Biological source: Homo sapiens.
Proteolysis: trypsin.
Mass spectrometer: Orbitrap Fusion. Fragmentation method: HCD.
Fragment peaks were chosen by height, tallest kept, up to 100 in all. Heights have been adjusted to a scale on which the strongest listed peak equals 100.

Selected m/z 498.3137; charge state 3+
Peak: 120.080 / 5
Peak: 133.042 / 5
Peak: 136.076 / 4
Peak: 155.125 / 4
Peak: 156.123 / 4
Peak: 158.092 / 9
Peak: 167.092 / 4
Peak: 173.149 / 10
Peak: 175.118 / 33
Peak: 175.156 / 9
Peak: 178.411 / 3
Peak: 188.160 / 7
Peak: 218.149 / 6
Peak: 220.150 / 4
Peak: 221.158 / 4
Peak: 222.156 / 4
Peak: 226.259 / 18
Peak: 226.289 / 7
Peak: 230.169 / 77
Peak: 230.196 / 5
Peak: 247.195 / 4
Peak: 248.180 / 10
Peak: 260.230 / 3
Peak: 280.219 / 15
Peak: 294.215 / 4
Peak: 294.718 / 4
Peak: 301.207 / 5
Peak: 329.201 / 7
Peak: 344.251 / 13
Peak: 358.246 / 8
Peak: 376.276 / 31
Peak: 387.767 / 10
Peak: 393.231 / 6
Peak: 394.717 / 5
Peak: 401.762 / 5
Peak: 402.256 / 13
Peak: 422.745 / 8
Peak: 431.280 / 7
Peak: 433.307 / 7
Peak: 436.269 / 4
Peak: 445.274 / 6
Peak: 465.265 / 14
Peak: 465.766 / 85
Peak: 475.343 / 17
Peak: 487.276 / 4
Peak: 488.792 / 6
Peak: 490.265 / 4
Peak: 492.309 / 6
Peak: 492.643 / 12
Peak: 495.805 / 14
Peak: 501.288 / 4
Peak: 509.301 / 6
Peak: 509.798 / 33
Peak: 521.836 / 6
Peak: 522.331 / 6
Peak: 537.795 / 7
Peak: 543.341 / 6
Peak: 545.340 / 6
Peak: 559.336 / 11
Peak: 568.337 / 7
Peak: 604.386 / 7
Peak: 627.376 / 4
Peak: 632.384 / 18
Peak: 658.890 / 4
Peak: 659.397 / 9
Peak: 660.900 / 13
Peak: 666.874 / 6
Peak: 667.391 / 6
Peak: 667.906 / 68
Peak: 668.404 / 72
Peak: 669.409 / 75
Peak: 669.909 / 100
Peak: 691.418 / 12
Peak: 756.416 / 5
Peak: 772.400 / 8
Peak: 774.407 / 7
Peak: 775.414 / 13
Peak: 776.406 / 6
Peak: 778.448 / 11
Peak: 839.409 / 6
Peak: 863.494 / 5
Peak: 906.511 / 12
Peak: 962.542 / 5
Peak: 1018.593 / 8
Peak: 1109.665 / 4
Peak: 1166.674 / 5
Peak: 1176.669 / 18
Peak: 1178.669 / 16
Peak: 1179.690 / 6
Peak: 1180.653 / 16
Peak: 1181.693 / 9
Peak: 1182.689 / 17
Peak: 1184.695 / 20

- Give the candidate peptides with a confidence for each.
  (tmt)-K(tmt)QSSEVK(tmt)
Match probability: 99%
Runners-up: n/a

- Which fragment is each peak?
  intact tag = 230.17 | b1^2+ = 294.22 | b2^2+ = 358.25 | y1 = 376.28 | b3^2+ = 401.76 | b4-H2O^2+ = 436.27 | b4^2+ = 445.27 | y2 = 475.34 | p-H2O^3+ = 492.31 | p-NH3^3+ = 492.64 | b5-NH3^2+ = 501.29 | b5^2+ = 509.80 | b6^2+ = 559.34 | y3 = 604.39 | y4 = 691.42 | y5 = 778.45 | y6 = 906.51 | b5 = 1018.59

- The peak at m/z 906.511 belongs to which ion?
  m/z 906.511 represents y6, namely the last 6 residues (QSSEVK), charge 1+.

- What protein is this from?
  Utrophin (UTRN, P46939), residues 2663 to 2669.